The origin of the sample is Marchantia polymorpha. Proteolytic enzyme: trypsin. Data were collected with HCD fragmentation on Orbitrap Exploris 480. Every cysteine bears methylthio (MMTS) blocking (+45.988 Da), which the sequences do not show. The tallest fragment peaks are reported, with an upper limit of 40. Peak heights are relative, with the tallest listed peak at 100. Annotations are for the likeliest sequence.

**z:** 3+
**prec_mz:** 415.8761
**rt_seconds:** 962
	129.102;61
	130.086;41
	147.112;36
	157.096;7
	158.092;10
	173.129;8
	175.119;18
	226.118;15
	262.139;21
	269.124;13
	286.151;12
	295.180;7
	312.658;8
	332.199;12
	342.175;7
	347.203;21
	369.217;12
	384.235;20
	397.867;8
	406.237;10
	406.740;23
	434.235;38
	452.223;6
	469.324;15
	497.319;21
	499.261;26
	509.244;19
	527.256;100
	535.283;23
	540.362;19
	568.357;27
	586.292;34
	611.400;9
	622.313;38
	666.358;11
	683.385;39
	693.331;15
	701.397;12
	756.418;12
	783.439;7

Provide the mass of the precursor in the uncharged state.
By the relation M = (m/z − 1.00728) × 3, M is 1244.606 Da.

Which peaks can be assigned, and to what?
175.12 [y1] | 347.20 [y3] | 434.24 [y4] | 535.28 [y5] | 622.31 [y6] | 286.15 [b2] | 527.26 [b5] | 312.66 [b6 2+] | 158.09 [y1-NH3] | 269.12 [b2-NH3] | 452.22 [b4-H2O] | 509.24 [b5-H2O] | 693.33 [b7-H2O] | 499.26 [a5]

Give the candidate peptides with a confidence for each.
ERPSGPSTSTAR
Conf.: near certain, 99%
Other candidates: none
Another precursor seems to contribute: RVQLADK (2+, m/z 415.25): 147.11 [y1] | 262.14 [y2] | 384.24 [b3] | 497.32 [b4] | 568.36 [b5] | 683.39 [b6]